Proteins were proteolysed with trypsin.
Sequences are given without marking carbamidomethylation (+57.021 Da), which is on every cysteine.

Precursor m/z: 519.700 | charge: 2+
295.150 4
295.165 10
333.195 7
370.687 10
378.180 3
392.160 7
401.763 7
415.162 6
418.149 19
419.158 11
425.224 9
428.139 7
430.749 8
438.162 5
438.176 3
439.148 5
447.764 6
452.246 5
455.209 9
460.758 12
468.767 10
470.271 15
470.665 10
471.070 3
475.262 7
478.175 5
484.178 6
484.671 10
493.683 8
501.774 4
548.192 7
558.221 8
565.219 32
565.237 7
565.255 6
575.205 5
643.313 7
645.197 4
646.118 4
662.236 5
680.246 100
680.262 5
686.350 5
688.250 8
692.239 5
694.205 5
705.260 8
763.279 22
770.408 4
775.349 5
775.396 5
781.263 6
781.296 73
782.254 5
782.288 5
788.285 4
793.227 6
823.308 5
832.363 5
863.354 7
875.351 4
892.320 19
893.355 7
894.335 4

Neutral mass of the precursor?
Using (m/z − 1.00728) × 2, the mass is 1037.385 Da.

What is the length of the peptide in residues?
Residues: 7.

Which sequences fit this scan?
EQTDFY(ph)R - 99%

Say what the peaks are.
- 418.149: y2
- 565.219: y3
- 680.246: y4
- 781.296: y5
- 548.192: y3-NH3
- 662.236: y4-H2O
- 763.279: y5-H2O
- 892.320: y6-NH3

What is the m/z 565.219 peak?
m/z 565.219 represents y3, namely the last 3 residues (FYR), charge 1+.